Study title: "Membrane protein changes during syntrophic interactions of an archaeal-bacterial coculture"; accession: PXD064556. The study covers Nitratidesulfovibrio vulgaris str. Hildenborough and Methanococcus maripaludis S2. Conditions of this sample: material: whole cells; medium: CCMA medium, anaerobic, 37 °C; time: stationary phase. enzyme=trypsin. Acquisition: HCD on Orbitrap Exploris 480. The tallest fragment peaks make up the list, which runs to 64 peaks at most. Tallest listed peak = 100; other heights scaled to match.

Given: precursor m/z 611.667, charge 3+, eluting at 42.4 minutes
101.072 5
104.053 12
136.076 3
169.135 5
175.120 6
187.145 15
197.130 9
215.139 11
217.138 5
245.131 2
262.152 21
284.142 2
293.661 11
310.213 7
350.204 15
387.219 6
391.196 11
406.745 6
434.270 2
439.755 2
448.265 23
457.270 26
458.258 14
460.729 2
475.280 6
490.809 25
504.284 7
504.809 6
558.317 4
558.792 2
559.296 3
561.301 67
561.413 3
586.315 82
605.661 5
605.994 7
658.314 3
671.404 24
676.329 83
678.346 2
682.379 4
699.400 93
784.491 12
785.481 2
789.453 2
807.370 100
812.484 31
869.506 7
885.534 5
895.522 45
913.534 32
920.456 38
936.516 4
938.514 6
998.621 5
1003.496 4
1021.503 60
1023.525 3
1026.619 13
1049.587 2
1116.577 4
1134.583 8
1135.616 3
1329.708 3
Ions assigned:
807.37: y7
699.40: b6
676.33: y6
586.32: b5
561.30: y5
1021.50: y9
895.52: b8-H2O
920.46: y8
913.53: b8
812.48: b7
457.27: b8++
671.40: a6
448.27: b8-H2O++
262.15: y2
350.20: b6++
187.15: internal-LT-CO
458.26: b4
1026.62: b9
104.05: M immonium
784.49: a7
293.66: b5++
391.20: y3
215.14: internal-LT
197.13: internal-LT-H2O
1134.58: y10
605.99: precursor-NH3+++
504.28: y4
175.12: y1
406.75: b7++
504.81: b9-H2O++
387.22: b3
998.62: a9
885.53: a8
217.14: internal-LM-CO
605.66: precursor-H2O+++
101.07: Q immonium
682.38: b6-NH3
1116.58: y10-H2O
1003.50: y9-H2O
558.32: a5
658.31: y6-H2O
1329.71: b12
559.30: y10-H2O++ isotope
558.79: y10-H2O++
245.13: internal-LM
460.73: y8++
Sequences that fit: {"RMVAQLLTLMDGLESR": 0.99}
Theoretical neutral mass: 1831.9648 Da | Intensity explained: 92% | Protein match: CDC48 cell division cycle protein family member (MMP0176, Q6M0U2) | Observed mass: 1831.979 Da | Residues whose order the peaks leave open: R1-V3